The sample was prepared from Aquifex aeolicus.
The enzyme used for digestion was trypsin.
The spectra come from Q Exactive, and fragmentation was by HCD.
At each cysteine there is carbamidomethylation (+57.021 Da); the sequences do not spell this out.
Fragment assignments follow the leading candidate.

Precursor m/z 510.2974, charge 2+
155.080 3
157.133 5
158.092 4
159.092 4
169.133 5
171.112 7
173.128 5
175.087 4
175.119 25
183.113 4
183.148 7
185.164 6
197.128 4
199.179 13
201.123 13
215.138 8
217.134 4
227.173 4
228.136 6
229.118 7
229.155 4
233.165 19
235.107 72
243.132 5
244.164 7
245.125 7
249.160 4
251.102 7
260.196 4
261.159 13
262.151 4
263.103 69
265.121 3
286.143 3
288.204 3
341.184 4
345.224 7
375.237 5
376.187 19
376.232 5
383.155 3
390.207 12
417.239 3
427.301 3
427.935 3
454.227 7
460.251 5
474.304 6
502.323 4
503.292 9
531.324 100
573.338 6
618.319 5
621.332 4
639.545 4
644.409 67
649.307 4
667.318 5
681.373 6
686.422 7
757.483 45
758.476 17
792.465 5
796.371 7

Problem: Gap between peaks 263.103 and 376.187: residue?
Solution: The observed gap, 113.084, agrees with the residue mass of leucine or isoleucine (L/I), 113.084.

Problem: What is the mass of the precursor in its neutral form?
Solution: Using (m/z − 1.00728) × 2, the mass is 1018.580 Da.

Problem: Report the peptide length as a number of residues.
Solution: Residues: 9.

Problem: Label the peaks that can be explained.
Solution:
| m/z | ion |
|---|---|
| 175.119 | y(1) |
| 262.151 | y(2) |
| 375.237 | y(3) |
| 474.304 | y(4) |
| 531.324 | y(5) |
| 644.409 | y(6) |
| 263.103 | b(2) |
| 376.187 | b(3) |
| 158.092 | y(1)-NH3 |
| 245.125 | y(2)-NH3 |
| 235.107 | a(2) |
| 171.112 | int(IG) |
| 173.128 | int(IS-CO) |
| 183.113 | int(IS-H2O) |
| 199.179 | int(LI-CO) |
| 201.123 | int(IS) |
| 227.173 | int(LI) |
| 233.165 | int(FL-CO) |
| 261.159 | int(FL) |

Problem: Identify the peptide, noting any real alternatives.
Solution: DFLIGVISR
Confidence in the match: 99%

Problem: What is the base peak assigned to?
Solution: Ion: y(5). m/z: 531.324. Corresponds to the last 5 residues (GVISR), charge 1+.

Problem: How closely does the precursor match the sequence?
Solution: The deviation from the calculated m/z of 510.2978 is -0.9 ppm.